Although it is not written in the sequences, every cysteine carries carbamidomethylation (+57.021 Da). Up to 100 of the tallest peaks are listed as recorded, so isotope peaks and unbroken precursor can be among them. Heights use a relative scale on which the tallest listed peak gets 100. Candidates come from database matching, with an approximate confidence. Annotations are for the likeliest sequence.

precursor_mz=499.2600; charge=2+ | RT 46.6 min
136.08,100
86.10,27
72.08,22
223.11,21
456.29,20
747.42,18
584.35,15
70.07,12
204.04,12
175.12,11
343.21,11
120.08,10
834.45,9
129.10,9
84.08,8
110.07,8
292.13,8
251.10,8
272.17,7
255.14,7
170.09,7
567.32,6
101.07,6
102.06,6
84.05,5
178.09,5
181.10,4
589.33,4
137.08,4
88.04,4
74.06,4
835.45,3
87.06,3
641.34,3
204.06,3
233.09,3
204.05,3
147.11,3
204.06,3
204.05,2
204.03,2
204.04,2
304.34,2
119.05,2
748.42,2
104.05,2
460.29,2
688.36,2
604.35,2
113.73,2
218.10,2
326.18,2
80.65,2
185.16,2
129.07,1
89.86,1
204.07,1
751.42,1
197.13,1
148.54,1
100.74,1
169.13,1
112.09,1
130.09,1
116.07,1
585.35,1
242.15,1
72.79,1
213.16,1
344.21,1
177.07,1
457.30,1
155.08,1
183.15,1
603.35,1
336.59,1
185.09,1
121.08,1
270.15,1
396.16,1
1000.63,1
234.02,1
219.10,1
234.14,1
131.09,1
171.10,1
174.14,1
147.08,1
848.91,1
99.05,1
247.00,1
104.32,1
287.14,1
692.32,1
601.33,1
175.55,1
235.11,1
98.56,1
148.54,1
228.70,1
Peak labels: 136.08 (imm Y); 86.10 (imm L/I); 223.11 (a2); 456.29 (y4); 747.42 (y6); 584.35 (y5); 70.07 (imm P); 175.12 (y1); 343.21 (y3); 834.45 (y7); 292.13 (int YQ); 251.10 (b2); 272.17 (y2); 255.14 (y2-NH3); 567.32 (y5-NH3); 101.07 (imm Q); 84.05 (imm Q-NH3); 137.08 (imm Y iso1); 835.45 (y7 iso1); 233.09 (b2-H2O); 748.42 (y6 iso1); 326.18 (y3-NH3); 112.09 (imm R-NH3); 585.35 (y5 iso1); 242.15 (int QL); 344.21 (y3 iso1); 457.30 (y4 iso1); 396.16 (b3-H2O)
Assignment: YSYQLAPR, probability 99%
Monoisotopic mass: 996.5029 Da | Intensity explained: 63% | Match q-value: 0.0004 | Observed mass: 996.505 Da | Residues whose order the peaks leave open: none

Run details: The enzyme used for digestion was trypsin. Tandem mass spectra were obtained on Q Exactive.